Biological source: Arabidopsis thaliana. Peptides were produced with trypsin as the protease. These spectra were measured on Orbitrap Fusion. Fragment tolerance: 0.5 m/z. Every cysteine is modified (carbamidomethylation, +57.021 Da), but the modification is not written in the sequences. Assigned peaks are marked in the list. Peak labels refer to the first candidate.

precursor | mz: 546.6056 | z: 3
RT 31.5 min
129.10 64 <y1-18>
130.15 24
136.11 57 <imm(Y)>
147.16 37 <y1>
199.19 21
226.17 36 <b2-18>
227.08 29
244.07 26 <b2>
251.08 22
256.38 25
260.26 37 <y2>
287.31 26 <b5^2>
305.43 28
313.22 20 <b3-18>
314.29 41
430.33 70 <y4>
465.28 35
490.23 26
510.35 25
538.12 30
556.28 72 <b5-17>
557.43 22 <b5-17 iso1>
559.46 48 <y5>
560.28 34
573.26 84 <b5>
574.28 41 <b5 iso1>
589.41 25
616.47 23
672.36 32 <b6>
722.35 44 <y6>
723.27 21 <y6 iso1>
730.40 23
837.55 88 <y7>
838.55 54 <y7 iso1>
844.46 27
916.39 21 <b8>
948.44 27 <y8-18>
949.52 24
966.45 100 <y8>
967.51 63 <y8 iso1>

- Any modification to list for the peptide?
  No reportable modification.

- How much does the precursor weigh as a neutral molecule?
  The m/z less the proton mass (1.00728), all multiplied by 3, is 1636.795 Da.

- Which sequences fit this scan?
  DKSQNVEDYEGIIK [99%]